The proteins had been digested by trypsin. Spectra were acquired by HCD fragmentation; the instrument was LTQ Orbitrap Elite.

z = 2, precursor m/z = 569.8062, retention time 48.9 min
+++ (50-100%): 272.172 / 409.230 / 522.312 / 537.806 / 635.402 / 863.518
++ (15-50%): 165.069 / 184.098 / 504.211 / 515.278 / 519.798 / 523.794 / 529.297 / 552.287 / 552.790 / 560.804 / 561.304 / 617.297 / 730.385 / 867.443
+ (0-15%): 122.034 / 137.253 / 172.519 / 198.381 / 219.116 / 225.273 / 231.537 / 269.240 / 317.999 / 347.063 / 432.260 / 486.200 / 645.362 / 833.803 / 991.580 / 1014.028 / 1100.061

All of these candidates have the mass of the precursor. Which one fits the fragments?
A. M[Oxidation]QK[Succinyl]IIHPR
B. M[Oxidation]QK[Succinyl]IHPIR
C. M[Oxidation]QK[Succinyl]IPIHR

A - M[Oxidation]QK[Succinyl]IIHPR. Matching the b and y ions to the spectrum gives 11 for A, 7 for B and 7 for C.

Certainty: 99%
Assignments: {"272.172": "y2", "409.230": "y3", "432.260": "y6++", "486.200": "b3-H2O", "504.211": "b3", "522.312": "y4", "537.806": "p-CH4SO++", "560.804": "p-H2O++", "561.304": "p-H2O++ 13C", "617.297": "b4", "635.402": "y5", "730.385": "b5", "863.518": "y6", "867.443": "b6", "991.580": "y7"}